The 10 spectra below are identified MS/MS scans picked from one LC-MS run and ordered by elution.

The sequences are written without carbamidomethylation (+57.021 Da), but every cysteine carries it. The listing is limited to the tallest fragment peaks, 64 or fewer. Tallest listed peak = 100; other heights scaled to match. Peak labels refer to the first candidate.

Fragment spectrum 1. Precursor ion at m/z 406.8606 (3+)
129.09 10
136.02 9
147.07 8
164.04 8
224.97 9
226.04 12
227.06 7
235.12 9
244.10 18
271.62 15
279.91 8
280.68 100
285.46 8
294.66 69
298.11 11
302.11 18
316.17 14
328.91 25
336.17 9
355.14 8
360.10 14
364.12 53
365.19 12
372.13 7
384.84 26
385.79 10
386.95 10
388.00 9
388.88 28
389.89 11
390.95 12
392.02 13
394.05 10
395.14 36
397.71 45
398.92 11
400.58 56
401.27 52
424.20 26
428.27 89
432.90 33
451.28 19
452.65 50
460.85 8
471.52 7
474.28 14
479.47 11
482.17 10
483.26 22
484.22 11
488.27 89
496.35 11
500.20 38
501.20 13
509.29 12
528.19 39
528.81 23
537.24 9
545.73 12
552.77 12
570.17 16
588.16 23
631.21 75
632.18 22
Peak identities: y1 +K (147.07) | y2 +P (244.10) | y3 +Q (372.13) | y4 +Q (500.20) | y5 +M (631.21) | y5++ (316.17) | y6++ +H (384.84) | y7++ +S (428.27) | y9++ +AE (528.19) | b1 +[+26.0157]-H (164.04) | b2 +A (235.12) | b3 +E (364.12) | b5 +SH (588.16) | b5++ (294.66) | b6++ +M (360.10) | b7++ +Q (424.20) | b8++ +Q (488.27) | y1-H2O (129.09) | y3-NH3 (355.14) | y4-H2O (482.17) | a1 (136.02) | y2-H2O or b4++ (226.04) | b3 iso1 (365.19) | y4 iso1 (501.20) | y5 iso1 (632.18)
Sequences that fit: {"[+26.0157]-HAESHMQQPK": "90%"}

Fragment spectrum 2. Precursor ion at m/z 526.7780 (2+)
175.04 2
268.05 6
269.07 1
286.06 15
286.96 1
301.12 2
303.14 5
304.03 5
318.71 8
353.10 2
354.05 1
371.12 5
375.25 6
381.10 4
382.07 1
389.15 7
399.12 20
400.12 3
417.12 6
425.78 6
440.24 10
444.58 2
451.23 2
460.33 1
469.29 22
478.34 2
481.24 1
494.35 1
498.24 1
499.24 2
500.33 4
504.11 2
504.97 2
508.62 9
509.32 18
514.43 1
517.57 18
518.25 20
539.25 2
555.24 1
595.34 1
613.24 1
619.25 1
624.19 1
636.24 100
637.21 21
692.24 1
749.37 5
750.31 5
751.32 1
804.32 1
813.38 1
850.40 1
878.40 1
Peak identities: y2 +QR (303.14) | y3 +H (440.24) | y4 +V (539.25) | y5 +P (636.24) | y5++ (318.71) | y6 +L (749.37) | y6++ (375.25) | y7++ +T (425.78) | y8++ +S (469.29) | b3 +N[+0.9840]ST (304.03) | b4 +L (417.12) | b7 +PVH (750.31) | b4-H2O (399.12) | a4 (389.15) | b3-H2O or y2-NH3 (286.06) | prec-H2O++ (517.57) | y5 iso1 (637.21) | b7 iso1 (751.32)
Sequences that fit: {"N[+0.9840]STLPVHQR": "99%"}

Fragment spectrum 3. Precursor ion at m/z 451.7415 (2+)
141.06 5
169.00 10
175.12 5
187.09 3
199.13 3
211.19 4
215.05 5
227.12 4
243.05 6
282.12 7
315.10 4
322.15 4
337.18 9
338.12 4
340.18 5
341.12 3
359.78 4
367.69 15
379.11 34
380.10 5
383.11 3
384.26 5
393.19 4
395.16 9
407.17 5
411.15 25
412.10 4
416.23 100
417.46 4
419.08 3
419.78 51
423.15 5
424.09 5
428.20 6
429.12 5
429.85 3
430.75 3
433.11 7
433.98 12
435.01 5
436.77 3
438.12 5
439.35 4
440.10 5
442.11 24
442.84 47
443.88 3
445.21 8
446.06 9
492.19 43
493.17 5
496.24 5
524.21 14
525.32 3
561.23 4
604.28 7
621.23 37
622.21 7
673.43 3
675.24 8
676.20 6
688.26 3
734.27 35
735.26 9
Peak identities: y1 +R (175.12) | y2 +M[+15.9949] (322.15) | y3 +G (379.11) | y4 +I (492.19) | y5 +E (621.23) | y6 +L (734.27) | y6++ (367.69) | y7++ +P (416.23) | b2 +AP (169.00) | b3 +L (282.12) | b4 +E (411.15) | b5 +I (524.21) | b4-H2O (393.19) | a2 (141.06) | prec-H2O++ (442.84) | y3 iso1 (380.10) | b4 iso1 (412.10) | y4 iso1 (493.17) | b5 iso1 (525.32) | y5 iso1 (622.21) | y6 iso1 (735.26)
Sequences that fit: {"APLEIGM[+15.9949]R": "99%"}

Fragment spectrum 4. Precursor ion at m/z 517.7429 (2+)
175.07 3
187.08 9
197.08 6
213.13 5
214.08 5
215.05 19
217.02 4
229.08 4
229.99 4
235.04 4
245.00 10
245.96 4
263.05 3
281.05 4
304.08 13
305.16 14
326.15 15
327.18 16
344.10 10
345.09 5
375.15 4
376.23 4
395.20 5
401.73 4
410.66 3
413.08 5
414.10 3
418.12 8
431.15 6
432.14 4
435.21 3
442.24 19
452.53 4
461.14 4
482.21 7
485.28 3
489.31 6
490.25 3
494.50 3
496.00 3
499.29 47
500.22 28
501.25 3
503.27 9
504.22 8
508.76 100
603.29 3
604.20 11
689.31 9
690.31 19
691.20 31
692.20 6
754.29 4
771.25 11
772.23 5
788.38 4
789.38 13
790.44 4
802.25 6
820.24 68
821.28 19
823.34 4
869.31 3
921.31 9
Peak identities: y2 +DF (281.05) | y3 +H (418.12) | y5 +SV (604.20) | y6 +S (691.20) | y7 +E (820.24) | y8 +T (921.31) | y8++ (461.14) | b2 +LT (215.05) | b3 +E (344.10) | b4 +S (431.15) | b7 +SVH (754.29) | b8 +D (869.31) | y2-H2O (263.05) | y7-H2O (802.25) | b2-H2O (197.08) | b3-H2O (326.15) | b4-H2O (413.08) | a2 (187.08) | prec-H2O++ (508.76) | y6 iso1 (692.20) | y7 iso1 (821.28)
Sequences that fit: {"LTESSVHDF": "99%"}

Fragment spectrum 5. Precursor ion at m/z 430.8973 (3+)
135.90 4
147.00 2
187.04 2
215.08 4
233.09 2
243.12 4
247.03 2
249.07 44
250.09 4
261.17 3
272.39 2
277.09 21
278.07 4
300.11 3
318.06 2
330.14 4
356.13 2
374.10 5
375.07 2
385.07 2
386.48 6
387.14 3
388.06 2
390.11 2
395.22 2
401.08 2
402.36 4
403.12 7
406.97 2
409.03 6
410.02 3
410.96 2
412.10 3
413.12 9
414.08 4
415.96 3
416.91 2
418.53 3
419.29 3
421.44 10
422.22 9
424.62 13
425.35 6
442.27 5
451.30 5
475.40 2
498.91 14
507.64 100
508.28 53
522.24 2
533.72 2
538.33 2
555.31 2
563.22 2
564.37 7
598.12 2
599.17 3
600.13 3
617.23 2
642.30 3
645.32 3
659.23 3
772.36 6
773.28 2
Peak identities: y5 (659.23) | y5++ (330.14) | y6 +L (772.36) | y7++ +E (451.30) | y8++ +I (507.64) | b2 +YI (277.09) | y8-H2O++ (498.91) | a2 (249.07) | y6 iso1 (773.28)
Sequences that fit: {"YIIELN[+0.9840]HM[+15.9949]IK": "90%"}

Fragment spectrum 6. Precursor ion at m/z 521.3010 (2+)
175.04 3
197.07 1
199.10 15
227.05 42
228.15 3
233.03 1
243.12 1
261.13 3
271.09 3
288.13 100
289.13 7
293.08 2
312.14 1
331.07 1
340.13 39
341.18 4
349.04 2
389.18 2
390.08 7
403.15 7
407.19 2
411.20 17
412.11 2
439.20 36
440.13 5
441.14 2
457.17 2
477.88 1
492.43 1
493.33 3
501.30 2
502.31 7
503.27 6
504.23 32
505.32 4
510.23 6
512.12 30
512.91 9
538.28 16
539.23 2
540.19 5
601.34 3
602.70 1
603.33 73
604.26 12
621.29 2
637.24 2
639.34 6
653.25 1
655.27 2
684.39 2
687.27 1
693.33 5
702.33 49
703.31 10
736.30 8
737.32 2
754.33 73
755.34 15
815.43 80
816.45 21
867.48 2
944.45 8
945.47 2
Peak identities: y1 +R (175.04) | y2 +L (288.13) | y3 +D (403.15) | y4 +T (504.23) | y5 +V (603.33) | y6 +V (702.33) | y7 +L (815.43) | y8 +E (944.45) | b2 +PE (227.05) | b3 +L (340.13) | b4 +V (439.20) | b5 +V (538.28) | b6 +T (639.34) | b7 +D (754.33) | y2-NH3 (271.09) | b7-H2O (736.30) | a2 (199.10) | a4 (411.20) | a5 (510.23) | prec-H2O++ (512.12) | b4 iso1 (440.13) | y4 iso1 (505.32) | b5 iso1 (539.23) | y5 iso1 (604.26) | y6 iso1 (703.31) | b7 iso1 (755.34) | y7 iso1 (816.45) | y8 iso1 (945.47)
Sequences that fit: {"PELVVTDLR": "99%"}

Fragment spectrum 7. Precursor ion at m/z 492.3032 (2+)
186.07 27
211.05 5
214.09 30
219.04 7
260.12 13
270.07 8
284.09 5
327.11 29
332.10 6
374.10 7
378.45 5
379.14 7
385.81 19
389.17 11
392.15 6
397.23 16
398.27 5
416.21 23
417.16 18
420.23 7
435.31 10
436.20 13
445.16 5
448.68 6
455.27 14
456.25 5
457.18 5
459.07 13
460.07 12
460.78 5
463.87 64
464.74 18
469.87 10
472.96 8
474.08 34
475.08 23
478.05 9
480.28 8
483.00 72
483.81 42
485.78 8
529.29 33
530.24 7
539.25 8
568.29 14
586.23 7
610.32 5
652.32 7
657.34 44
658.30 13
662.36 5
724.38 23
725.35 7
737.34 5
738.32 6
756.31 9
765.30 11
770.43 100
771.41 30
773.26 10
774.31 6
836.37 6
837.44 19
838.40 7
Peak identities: y2 +LQ (260.12) | y3 +R (416.21) | y4 +L (529.29) | y5 +Q (657.34) | y6 +L (770.43) | y6++ (385.81) | y7++ +V (435.31) | b2 +NV (214.09) | b3 +L (327.11) | b4 +Q (455.27) | b5 +L (568.29) | b6 +R (724.38) | b7 +L (837.44) | a2 (186.07) | prec-H2O++ (483.00) | b4 iso1 (456.25) | y4 iso1 (530.24) | y5 iso1 (658.30) | b6 iso1 (725.35) | y6 iso1 (771.41) | b7 iso1 (838.40)
Sequences that fit: {"NVLQLRLQ": "99%"}

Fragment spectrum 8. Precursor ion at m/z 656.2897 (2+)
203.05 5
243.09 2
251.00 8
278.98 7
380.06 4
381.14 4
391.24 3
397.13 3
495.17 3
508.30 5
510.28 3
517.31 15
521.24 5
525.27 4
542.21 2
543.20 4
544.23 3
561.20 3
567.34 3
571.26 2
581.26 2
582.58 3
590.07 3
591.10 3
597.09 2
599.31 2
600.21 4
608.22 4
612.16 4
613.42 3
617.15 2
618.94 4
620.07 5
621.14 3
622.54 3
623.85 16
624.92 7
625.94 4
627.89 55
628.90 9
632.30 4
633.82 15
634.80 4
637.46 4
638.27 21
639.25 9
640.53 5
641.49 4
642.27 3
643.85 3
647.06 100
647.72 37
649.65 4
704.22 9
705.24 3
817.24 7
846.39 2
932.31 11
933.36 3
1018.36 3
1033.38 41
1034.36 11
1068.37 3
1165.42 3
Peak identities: y3 +SFK (381.14) | y4 +Y (544.23) | y5 +C (704.22) | y6 +L (817.24) | y7 +N[+0.9840] (932.31) | y8 +T (1033.38) | y8++ (517.31) | b2 +FM (278.98) | b3 +T (380.06) | b4 +N[+0.9840] (495.17) | b5 +L (608.22) | b8 +CYS (1018.36) | b9 +F (1165.42) | a2 (251.00) | prec-H2O++ (647.06) | y5 iso1 (705.24) | y7 iso1 (933.36) | y8 iso1 (1034.36)
Sequences that fit: {"FMTN[+0.9840]LCYSFK": "99%"}

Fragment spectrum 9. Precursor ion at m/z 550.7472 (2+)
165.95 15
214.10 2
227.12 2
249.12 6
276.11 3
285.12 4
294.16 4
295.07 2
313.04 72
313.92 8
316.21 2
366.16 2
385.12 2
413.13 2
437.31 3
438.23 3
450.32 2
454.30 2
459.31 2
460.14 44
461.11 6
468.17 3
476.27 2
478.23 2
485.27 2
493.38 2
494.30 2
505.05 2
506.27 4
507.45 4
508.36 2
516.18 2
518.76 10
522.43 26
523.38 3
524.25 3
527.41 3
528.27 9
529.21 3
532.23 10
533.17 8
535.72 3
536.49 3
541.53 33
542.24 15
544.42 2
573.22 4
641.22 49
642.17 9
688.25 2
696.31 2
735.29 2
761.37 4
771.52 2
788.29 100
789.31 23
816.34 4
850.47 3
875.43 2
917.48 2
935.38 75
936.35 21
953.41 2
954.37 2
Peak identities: y1 +M[+15.9949] (165.95) | y2 +F (313.04) | y3 +F (460.14) | y4 +L (573.22) | y5 +D (688.25) | y6 +Q (816.34) | y7 +H (953.41) | b2 +FH (285.12) | b3 +Q (413.13) | b4 +D (528.27) | b5 +L (641.22) | b6 +F (788.29) | b7 +F (935.38) | a3 (385.12) | prec-H2O++ (541.53) | y3 iso1 (461.11) | b4 iso1 (529.21) | b5 iso1 (642.17) | b6 iso1 (789.31) | y7 iso1 (954.37)
Sequences that fit: {"FHQDLFFM[+15.9949]": "99%"}

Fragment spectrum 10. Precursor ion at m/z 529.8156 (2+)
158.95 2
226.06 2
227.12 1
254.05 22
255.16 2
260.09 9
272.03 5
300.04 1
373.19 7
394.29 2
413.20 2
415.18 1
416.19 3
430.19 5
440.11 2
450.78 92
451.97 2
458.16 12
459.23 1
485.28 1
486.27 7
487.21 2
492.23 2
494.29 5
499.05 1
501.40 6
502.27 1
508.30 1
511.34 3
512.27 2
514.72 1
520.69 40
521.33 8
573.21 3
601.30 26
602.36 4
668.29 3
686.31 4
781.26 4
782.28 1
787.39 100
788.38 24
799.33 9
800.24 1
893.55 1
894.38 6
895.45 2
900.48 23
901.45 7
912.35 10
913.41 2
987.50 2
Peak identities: y2 +LK (260.09) | y3 +L (373.19) | y4 +L (486.27) | y5 +D (601.30) | y6 +W (787.39) | y7 +I (900.48) | y7++ (450.78) | y8 +S (987.50) | y8++ (494.29) | b3 +ASI (272.03) | b4 +W (458.16) | b5 +D (573.21) | b6 +L (686.31) | b7 +L (799.33) | b8 +L (912.35) | b3-H2O (254.05) | b4-H2O (440.11) | b6-H2O (668.29) | b7-H2O (781.26) | b8-H2O (894.38) | a4 (430.19) | prec-H2O++ (520.69) | b4 iso1 (459.23) | y4 iso1 (487.21) | y5 iso1 (602.36) | b7-H2O iso1 (782.28) | y6 iso1 (788.38) | b7 iso1 (800.24) | b8-H2O iso1 (895.45) | y7 iso1 (901.45) | b8 iso1 (913.41)
Sequences that fit: {"ASIWDLLLK": "99%"}

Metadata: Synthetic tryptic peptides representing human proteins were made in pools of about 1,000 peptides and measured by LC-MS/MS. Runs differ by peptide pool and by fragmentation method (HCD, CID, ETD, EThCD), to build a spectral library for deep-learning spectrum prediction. Sample conditions: run type: standard; material: synthetic tryptic peptide pool. Fragmentation was carried out by CID, with Orbitrap Fusion ETD as the instrument. The fragment scans are low resolution (about ±0.5 m/z). Origin: chemical peptide synthesis.